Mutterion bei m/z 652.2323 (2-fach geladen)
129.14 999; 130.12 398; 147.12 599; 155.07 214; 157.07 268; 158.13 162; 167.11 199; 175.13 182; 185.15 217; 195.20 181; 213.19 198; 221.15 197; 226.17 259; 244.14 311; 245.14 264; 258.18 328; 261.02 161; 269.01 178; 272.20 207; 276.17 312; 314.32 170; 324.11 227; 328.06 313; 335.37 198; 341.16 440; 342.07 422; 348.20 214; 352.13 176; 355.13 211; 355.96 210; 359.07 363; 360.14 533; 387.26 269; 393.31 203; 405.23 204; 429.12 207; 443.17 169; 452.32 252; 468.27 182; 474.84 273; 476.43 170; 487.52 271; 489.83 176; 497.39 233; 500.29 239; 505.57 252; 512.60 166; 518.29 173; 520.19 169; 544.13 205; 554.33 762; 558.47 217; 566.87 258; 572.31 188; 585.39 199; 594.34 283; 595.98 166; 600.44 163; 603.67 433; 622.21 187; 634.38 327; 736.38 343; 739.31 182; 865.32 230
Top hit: GVS[Phospho]DEDTDEEK - good, 95%
Modifications: phosphorylation on S3
Molecular formula: C47H75N12O29P
Monoisotopic mass: 1302.4501 Da
Intensity explained: 26%
Bond coverage: 8 of 10
Matched peaks:
129.14 999 "a2"; 130.12 398 "?"; 147.12 599 "y1"; 155.07 214 "?"; 157.07 268 "b2"; 158.13 162 "?"; 167.11 199 "?"; 175.13 182 "?"; 185.15 217 "?"; 195.20 181 "?"; 213.19 198 "?"; 221.15 197 "?"; 226.17 259 "b3-H3PO4"; 244.14 311 "?"; 245.14 264 "?"; 258.18 328 "?"; 261.02 161 "?"; 269.01 178 "?"; 272.20 207 "?"; 276.17 312 "y2"; 314.32 170 "?"; 324.11 227 "b3"; 328.06 313 "?"; 335.37 198 "?"; 341.16 440 "b4-H3PO4"; 342.07 422 "?"; 348.20 214 "?"; 352.13 176 "?"; 355.13 211 "?"; 355.96 210 "?"; 359.07 363 "?"; 360.14 533 "?"; 387.26 269 "?"; 393.31 203 "?"; 405.23 204 "y3"; 429.12 207 "?"; 443.17 169 "?"; 452.32 252 "?"; 468.27 182 "?"; 474.84 273 "?"; 476.43 170 "?"; 487.52 271 "?"; 489.83 176 "?"; 497.39 233 "?"; 500.29 239 "?"; 505.57 252 "?"; 512.60 166 "?"; 518.29 173 "?"; 520.19 169 "y4"; 544.13 205 "?"; 554.33 762 "?"; 558.47 217 "?"; 566.87 258 "?"; 572.31 188 "?"; 585.39 199 "?"; 594.34 283 "?"; 595.98 166 "?"; 600.44 163 "?"; 603.67 433 "parent-H3PO4(2+)"; 622.21 187 "?"; 634.38 327 "?"; 736.38 343 "y6"; 739.31 182 "?"; 865.32 230 "y7"

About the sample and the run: Taxon: Mus musculus. The instrument was Orbitrap Fusion Lumos. Low-resolution MS/MS; allow 0.5 m/z on fragment masses.